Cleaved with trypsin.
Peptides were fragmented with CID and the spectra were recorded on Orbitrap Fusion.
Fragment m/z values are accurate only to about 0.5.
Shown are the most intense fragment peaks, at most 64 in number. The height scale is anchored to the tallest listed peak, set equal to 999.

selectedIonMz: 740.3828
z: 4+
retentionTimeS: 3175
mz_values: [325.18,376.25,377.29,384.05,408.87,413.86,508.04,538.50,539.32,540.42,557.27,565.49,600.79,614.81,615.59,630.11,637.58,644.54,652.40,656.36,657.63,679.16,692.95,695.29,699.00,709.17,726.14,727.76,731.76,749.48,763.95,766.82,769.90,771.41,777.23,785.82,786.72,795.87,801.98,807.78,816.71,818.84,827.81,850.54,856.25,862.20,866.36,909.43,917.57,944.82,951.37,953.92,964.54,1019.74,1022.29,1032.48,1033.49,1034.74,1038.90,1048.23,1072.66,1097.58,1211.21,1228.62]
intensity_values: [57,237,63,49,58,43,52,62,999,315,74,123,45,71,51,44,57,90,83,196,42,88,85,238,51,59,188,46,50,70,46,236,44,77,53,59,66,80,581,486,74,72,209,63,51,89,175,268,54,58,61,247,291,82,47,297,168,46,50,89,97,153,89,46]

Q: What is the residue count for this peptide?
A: Residues: 22.

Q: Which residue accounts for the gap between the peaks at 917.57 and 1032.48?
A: A gap of 114.91 fits aspartate (D), residue mass 115.03.

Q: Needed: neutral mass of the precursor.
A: In daltons, 2957.502, from (m/z − 1.00728) × 4.

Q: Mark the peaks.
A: 376.25: y1+ +K[+229.1629], 539.32: y2+ +Y, 652.40: y3+ +I, 644.54: y9++, 801.98: y12++ +LTT, 866.36: y13++ +Q, 557.27: b3+ +[+229.1629]-DPD, 656.36: b4+ +V, 917.57: b6+ +C[+57.0215]T, 1032.48: b7+ +D, 565.49: b8++ +P, 1228.62: b9+ +V, 953.92: b15++, 749.48: y4-NH3+, 909.43: b14-H2O++ or b14-NH3++, 377.29: y1+ isotope, 540.42: y2+ isotope, 1033.49: b7+ isotope

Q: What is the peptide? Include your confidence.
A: [+229.1629]-DPDVC[+57.0215]TDPVQLTTYAMGVNIYK[+229.1629] 0.99

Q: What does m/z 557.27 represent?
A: The ion b3+ gives the peak at m/z 557.27; it corresponds to the first 3 residues (DPD), charge 1+.

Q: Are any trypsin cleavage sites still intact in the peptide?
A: It has none.